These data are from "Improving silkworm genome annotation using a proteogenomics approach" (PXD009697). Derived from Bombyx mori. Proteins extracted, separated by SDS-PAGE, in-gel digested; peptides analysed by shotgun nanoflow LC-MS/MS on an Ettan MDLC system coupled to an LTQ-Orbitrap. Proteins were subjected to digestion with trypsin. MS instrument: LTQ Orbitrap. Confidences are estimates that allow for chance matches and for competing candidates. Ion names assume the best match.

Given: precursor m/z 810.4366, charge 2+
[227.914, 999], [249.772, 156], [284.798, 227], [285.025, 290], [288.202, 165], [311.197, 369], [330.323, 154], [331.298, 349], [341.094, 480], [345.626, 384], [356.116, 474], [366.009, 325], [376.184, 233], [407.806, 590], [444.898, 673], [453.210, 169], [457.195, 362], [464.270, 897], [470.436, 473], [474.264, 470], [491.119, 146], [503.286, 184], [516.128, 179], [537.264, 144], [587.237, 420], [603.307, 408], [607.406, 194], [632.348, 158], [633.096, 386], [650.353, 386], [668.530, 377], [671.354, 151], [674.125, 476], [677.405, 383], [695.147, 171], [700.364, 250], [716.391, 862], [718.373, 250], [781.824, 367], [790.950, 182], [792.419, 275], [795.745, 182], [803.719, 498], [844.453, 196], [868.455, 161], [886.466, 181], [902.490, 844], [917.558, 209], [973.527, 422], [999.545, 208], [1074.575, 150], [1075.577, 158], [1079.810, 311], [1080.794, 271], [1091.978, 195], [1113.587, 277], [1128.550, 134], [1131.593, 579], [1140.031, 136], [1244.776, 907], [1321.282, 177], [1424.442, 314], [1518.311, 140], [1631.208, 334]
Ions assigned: y6 at 716.391, y8 at 902.490, y11 at 1131.593, y4 at 474.264, y9 at 973.527, y5 at 603.307, y11-H2O at 1113.587, b7-H2O at 700.364, b7 at 718.373, b3 at 376.184, b10-H2O at 999.545, b9-H2O at 886.466, y2 at 288.202, y10 iso1 at 1075.577, y13-H2O++ at 671.354, y10 at 1074.575
First choice: FLDLGTASVLEGQ[Deamidated]LR (very strong, 98%)
Modified residues: deamidation on Q13
Calculated monoisotopic mass: 1618.8566 Da
Backbone bonds with an ion: 9 of 14
Protein match: Eukaryotic translation initiation factor 3 subunit H (Q9GV27)
Position in protein: 210-224
Organism: Bombyx mori